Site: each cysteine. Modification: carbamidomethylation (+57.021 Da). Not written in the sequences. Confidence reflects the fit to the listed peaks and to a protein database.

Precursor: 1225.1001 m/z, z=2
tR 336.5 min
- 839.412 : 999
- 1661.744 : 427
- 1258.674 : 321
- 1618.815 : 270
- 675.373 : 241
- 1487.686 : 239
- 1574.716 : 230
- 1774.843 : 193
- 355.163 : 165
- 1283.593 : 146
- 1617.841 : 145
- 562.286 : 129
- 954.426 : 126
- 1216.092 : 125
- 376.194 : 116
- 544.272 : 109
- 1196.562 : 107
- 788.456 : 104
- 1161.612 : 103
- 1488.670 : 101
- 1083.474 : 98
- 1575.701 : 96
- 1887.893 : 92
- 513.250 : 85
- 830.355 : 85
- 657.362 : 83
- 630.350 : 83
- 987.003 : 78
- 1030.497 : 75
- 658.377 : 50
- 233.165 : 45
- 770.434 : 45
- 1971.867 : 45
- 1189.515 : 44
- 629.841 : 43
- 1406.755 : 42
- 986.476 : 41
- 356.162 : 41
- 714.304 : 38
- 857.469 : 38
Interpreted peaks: 376.194: y3; 513.250: y4; 839.412: y7; 954.426: y8; 1083.474: y9; 1196.562: y10; 1283.593: y11; 1487.686: y13; 1574.716: y14; 1661.744: y15; 1774.843: y16; 1887.893: y17; 1030.497: y19++; 562.286: b5; 675.373: b6; 788.456: b7; 544.272: b5-H2O; 657.362: b6-H2O; 770.434: b7-H2O; 857.469: b8-H2O; 233.165: a2; 1216.092: parent-H2O++
Hits:
1) LFETALLSSGFSLEDPQTHSNR, 99%
Molecular formula: C107H165N29O37
Theoretical neutral mass: 2448.1921 Da
Precursor mass error: -2.6 ppm
Source protein: Heat shock protein HSP 90-beta (HSP90AB1, P08238)
Organism: Homo sapiens
Precursor neutral mass: 2448.186 Da
Residues the ladder does not order: L1-E3, T4-A5, G10-F11, P16-T18, S20-R22

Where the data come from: The sample is from Homo sapiens. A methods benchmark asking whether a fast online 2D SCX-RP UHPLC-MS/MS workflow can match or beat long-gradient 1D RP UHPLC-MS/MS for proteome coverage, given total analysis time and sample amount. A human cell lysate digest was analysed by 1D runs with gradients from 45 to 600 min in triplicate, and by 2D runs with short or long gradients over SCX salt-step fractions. Recorded for this sample: material: cell lysate tryptic digest; method: 1D RP UHPLC-MS/MS, 600 min gradient. Fragmentation = HCD.